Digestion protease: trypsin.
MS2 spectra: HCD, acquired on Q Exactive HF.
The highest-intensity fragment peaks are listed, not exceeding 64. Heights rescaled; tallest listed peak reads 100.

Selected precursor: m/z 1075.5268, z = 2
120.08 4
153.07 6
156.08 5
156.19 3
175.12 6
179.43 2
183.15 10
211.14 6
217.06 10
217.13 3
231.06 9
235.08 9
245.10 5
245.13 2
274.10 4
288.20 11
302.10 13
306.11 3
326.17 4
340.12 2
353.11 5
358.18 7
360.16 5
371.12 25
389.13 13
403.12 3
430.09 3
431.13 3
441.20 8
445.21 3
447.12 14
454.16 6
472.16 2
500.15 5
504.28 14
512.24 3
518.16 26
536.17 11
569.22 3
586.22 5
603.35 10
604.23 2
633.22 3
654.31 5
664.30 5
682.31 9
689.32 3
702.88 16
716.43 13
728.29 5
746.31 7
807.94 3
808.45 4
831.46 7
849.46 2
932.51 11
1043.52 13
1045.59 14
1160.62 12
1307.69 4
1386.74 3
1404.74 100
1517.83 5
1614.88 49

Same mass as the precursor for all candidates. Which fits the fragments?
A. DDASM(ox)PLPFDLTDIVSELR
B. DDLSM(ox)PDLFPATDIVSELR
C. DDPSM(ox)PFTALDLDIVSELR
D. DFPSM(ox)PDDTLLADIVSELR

A, that is, DDASM(ox)PLPFDLTDIVSELR.

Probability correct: 99%
Peak labels:
ion	m/z
y(1) +R	175.12
y(2) +L	288.20
y(4) +SE	504.28
y(5) +V	603.35
y(6) +I	716.43
y(7) +D	831.46
y(8) +T	932.51
y(9) +L	1045.59
y(10) +D	1160.62
y(11) +F	1307.69
y(12) +P	1404.74
y(12)++	702.88
y(13) +L	1517.83
y(14) +P	1614.88
y(14)++	807.94
b(2) +DD	231.06
b(3) +A	302.10
b(4) +S	389.13
b(5) +M(ox)	536.17
b(6) +P	633.22
b(7) +L	746.31
y(12)-H2O	1386.74
b(4)-H2O	371.12
b(5)-H2O	518.16
b(6)-CH4SO	569.22
b(7)-CH4SO	682.31
b(7)-H2O	728.29
a(3)	274.10
precursor-CH4SO++	1043.52
int PL-CO	183.15
int PL	211.14
int SM(ox)-H2O	217.06
int PF-CO	217.13
int SM(ox)	235.08
int M(ox)P	245.10
int PF	245.13
int ASM(ox)	306.11
int M(ox)PL	358.18
int PFD	360.16
int PFDLTD	689.32
Imm-F	120.08
y(14)++ iso1	808.45